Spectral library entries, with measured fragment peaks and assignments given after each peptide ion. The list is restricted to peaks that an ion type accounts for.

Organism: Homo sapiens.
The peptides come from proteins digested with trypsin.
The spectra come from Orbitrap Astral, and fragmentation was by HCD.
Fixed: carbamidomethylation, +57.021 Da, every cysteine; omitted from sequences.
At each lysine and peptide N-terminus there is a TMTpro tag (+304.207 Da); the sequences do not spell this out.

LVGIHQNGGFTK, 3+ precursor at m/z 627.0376
110.071; I=100 = immonium H
305.213; I=34 = intact tag
412.766; I=18 = b5^2
451.319; I=57 = y1
517.370; I=16 = b2
552.366; I=25 = y2
562.331; I=16 = b8^2
574.385; I=52 = b3
621.024; I=17 = parent-18^3
687.472; I=66 = b4
813.467; I=32 = y5
935.566; I=15 = b6-17
Reliability: 0.99